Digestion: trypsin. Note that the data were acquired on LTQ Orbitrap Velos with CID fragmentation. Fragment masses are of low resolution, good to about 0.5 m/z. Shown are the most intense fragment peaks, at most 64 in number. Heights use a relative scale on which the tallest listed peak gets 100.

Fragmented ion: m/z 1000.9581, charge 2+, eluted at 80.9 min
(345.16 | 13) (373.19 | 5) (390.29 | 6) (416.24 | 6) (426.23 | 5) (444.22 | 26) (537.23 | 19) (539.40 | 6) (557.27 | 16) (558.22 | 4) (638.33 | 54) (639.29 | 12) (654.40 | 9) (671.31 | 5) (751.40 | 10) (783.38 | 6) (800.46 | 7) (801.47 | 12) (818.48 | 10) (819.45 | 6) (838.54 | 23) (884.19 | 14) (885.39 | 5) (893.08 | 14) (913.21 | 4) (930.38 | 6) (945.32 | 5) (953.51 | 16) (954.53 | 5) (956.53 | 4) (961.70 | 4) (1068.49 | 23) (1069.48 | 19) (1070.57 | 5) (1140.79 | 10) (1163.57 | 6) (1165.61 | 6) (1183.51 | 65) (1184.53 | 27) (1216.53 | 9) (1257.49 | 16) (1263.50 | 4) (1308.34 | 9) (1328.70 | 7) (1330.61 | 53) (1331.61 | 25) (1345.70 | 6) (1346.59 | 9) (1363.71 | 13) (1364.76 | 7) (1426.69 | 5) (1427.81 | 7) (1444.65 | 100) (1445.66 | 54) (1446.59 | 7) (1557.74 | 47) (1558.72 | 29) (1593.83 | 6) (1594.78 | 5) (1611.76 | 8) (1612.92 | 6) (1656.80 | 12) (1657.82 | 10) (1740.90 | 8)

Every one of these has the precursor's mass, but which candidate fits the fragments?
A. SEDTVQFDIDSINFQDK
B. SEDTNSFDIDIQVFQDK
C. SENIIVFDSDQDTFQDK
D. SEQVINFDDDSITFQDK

D fits best.

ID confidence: 99%
Labelled peaks: 345.16: b3; 373.19: y3-NH3; 390.29: y3; 416.24: a4; 426.23: b4-H2O; 444.22: b4; 537.23: y4; 539.40: b5-H2O; 557.27: b5; 558.22: b5 isotope; 638.33: y5; 639.29: y5 isotope; 654.40: b6-NH3; 671.31: b6; 751.40: y6; 800.46: b7-H2O; 801.47: b7-NH3; 818.48: b7; 819.45: b7 isotope; 838.54: y7; 893.08: y15++; 953.51: y8; 954.53: y8 isotope; 1068.49: y9; 1069.48: y9 isotope; 1163.57: b10; 1165.61: y10-H2O; 1183.51: y10; 1184.53: y10 isotope; 1330.61: y11; 1331.61: y11 isotope; 1345.70: b12-H2O; 1346.59: b12-NH3; 1363.71: b12; 1364.76: b12 isotope; 1426.69: y12-H2O; 1444.65: y12; 1445.66: y12 isotope; 1557.74: y13; 1558.72: y13 isotope; 1593.83: b14-H2O; 1611.76: b14; 1612.92: b14 isotope; 1656.80: y14; 1657.82: y14 isotope